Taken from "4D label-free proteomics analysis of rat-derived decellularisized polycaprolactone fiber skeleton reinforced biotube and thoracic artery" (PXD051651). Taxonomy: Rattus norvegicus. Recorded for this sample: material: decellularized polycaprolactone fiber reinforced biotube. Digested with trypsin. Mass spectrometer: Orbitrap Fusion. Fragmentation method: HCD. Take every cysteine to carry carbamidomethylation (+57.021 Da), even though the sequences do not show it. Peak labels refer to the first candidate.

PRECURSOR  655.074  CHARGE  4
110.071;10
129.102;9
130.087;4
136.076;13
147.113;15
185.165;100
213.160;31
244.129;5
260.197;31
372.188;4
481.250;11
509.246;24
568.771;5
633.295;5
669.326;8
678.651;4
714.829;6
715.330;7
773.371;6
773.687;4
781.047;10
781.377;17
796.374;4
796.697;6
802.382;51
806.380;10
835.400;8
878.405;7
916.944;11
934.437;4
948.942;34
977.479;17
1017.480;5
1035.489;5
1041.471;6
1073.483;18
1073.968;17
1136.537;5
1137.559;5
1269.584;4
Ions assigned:
H immonium	110.071
y1-H2O+	129.102
y1-NH3+	130.087
Y immonium	136.076
y1+	147.113
a2+	185.165
b2+	213.160
VSG internal	244.129
y2+	260.197
SGVQ internal	372.188
y8-H2O++	509.246
y9++	568.771
y10++	633.295
y5+	669.326
y18+++	678.651
y11++	714.829
y11++ isotope	715.330
y21+++	773.371
y22+++	802.382
y6+	806.380
y23+++	835.400
y17-CH4SO++	916.944
y7+	934.437
y17++	948.942
y18++	1017.480
y8+	1035.489
y9+	1136.537
Call: LVSGVQHPGSAGVYETTQHFM[+15.9949]DIK (99%)
Formula: C115H177N31O37S; Intensity explained: 77%; Source protein: Protein ERGIC-53 (Lman1, Q62902); Protein positions: 424-447; Measured neutral mass: 2616.267 Da; Stretches of unproven order: G4-Q6, P8-V13, F20-D22